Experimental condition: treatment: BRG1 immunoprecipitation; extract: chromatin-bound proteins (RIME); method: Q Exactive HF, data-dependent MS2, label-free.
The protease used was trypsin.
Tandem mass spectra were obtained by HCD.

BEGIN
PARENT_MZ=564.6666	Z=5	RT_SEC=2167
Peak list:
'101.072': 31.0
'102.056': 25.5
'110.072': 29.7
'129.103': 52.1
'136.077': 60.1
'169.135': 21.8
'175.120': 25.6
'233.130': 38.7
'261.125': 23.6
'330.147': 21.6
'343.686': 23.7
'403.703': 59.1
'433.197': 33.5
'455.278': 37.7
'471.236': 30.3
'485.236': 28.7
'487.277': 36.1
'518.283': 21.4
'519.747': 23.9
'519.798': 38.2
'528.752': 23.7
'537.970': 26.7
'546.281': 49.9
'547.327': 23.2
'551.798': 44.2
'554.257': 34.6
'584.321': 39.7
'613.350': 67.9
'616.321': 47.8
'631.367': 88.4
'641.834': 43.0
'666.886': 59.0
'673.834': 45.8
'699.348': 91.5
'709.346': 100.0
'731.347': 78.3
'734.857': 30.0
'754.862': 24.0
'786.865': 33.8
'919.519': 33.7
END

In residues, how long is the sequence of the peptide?
Residue count: 23.

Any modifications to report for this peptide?
Yes. The peptide carries the following: oxidation on M22.

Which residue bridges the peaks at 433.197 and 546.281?
For a gap of 113.084, the match is leucine or isoleucine (L/I), with residue mass 113.084.

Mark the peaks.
[(709.346, "b(6)"), (699.348, "y(11)-CH4SO^2"), (731.347, "y(11)^2"), (136.077, "immonium Y"), (403.703, "b(7)^2"), (546.281, "b(5)"), (616.321, "y(9)^2"), (673.834, "y(10)^2"), (551.798, "y(8)^2"), (641.834, "y(10)-CH4SO^2"), (584.321, "y(9)-CH4SO^2"), (233.130, "int YP-CO"), (519.798, "y(8)-CH4SO^2"), (455.278, "y(7)-CH4SO^2"), (487.277, "y(7)^2"), (786.865, "y(12)-NH3^2"), (433.197, "b(4)"), (101.072, "immonium Q"), (110.072, "immonium H"), (485.236, "b(8)^2"), (175.120, "y(1)"), (102.056, "immonium E"), (519.747, "b(9)-H2O^2"), (528.752, "b(9)^2"), (261.125, "int YP"), (518.283, "y(4)")]

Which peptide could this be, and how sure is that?
ASHHIYPYSSSQDDEEWLRPVM(+15.99)R 99%

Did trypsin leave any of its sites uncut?
Zero.